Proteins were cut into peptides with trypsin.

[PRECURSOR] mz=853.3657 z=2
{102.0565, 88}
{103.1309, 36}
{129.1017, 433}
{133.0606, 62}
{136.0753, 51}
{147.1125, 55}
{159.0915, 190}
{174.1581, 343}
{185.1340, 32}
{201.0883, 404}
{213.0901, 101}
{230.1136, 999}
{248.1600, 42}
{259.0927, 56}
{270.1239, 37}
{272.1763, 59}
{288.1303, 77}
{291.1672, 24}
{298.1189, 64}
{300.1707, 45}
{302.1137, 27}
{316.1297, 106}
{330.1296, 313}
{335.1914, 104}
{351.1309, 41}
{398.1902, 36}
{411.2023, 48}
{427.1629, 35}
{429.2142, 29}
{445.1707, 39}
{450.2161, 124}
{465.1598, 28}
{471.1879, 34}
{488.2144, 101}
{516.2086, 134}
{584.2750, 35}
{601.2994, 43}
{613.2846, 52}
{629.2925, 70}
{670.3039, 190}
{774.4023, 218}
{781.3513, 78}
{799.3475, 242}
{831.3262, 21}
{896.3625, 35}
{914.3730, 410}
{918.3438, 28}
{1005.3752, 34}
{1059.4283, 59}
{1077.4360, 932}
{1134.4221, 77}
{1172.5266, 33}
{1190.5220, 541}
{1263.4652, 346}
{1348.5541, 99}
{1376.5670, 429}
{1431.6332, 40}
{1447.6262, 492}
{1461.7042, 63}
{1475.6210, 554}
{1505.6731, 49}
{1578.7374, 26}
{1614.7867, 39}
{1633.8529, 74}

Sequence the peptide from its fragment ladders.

The precursor ion at m/z 853.3657 carries charge 2+, so its neutral mass is 1704.717 Da.

y series (read from the C-terminus; start 19.018, water plus a proton):
y1 147.1125: +128.0947 = K
y2 248.1600: +101.0475 = T
y3 335.1914: +87.0314 = S
y4 450.2161: +115.0247 = D
y5 613.2846: +163.0685 = Y
y6 670.3039: +57.0193 = G
y7 799.3475: +129.0436 = E
y8 914.3730: +115.0255 = D
y9 1077.4360: +163.0630 = Y
y10 1190.5220: +113.0860 = L/I
Final y -> MH+: 515.20 = a gap of unknown composition

The b series is read from the N-terminus and starts from a proton (1.007):
b2 201.0883: +200.0810 = a gap that could be A + E, or C + P
b3 330.1296: +129.0413 = E
b4 516.2086: +186.0790 = W
b5 629.2925: +113.0839 = L/I

Putting the steps together: [200.0810]EWLYDEGYDSTK. This is not a full sequence. L is written for L/I.

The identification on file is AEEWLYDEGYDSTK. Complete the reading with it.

The gap of 200.0810 is AE, calculated 200.080.
Peptide mass: 1704.716 Da (calculated).

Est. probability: 99%
Peak labels:
1077.44 y9
1190.52 y10
129.10 y1-H2O
914.37 y8
201.09 b2
330.13 b3
799.35 y7
670.30 y6
159.09 imm. W
516.21 b4
450.22 y4
316.13 EW internal
335.19 y3
488.21 a4
102.06 imm. E
629.29 b5
298.12 EW-H2O internal
1059.43 y9-H2O
272.18 WL-CO internal
259.09 EE internal
147.11 y1
613.28 y5
136.08 imm. Y
411.20 EWL-H2O internal
300.17 WL internal
601.30 a5
248.16 y2
445.17 EEW internal
427.16 EEW-H2O internal
896.36 y8-H2O
429.21 EWL internal
465.16 YDEG internal